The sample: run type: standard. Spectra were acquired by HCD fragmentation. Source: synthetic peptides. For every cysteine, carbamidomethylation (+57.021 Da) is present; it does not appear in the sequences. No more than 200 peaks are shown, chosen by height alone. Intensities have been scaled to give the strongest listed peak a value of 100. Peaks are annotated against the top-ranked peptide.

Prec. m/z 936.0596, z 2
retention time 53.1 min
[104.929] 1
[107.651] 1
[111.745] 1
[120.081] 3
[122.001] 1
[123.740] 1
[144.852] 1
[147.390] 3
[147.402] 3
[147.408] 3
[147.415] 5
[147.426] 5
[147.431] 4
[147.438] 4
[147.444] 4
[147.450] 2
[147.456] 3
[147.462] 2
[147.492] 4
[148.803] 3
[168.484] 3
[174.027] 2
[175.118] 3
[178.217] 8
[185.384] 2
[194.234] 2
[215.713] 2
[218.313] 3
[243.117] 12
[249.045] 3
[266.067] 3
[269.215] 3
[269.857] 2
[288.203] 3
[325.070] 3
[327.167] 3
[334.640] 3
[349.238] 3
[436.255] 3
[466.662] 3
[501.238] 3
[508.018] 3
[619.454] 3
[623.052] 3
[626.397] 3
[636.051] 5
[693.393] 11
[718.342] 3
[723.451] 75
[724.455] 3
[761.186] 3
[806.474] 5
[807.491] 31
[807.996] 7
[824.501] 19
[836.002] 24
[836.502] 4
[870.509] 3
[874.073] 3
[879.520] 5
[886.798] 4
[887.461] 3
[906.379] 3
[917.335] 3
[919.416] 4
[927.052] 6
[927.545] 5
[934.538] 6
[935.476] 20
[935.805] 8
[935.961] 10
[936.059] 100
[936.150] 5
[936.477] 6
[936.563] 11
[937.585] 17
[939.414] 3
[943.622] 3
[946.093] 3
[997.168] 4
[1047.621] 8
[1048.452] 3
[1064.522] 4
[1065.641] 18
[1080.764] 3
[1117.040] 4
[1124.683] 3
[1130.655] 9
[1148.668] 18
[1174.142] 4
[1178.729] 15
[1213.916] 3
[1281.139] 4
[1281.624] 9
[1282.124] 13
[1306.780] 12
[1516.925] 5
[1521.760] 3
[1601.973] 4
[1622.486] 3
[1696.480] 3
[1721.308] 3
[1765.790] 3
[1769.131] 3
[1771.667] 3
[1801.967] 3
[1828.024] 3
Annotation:
- y1, 175.118
- y2, 288.203
- int(PPLQ), 436.255
- y5, 626.397
- b7, 693.393
- y6, 723.451
- y6 13C, 724.455
- b8, 806.474
- y14++, 807.491
- y14++ 13C, 807.996
- y7, 824.501
- y15++, 836.002
- y15++ 13C, 836.502
- y16-H2O++, 870.509
- y16++, 879.520
- precursor-H2O++, 927.052
- precursor-H2O++ 13C, 927.545
- precursor++, 936.059
- precursor++ 13C, 936.563
- b10, 1047.621
- y9, 1065.641
- b11-H2O, 1130.655
- b11, 1148.668
- y10, 1178.729
- y11, 1306.780
- y13, 1516.925
Top candidate: LSGPPLQLQLTPPLQLR (prob. 99%)
Monoisotopic mass: 1870.1040 Da | Precursor mass error: +0.3 ppm | Explained intensity: 56% | Backbone bonds with an ion: 12 of 16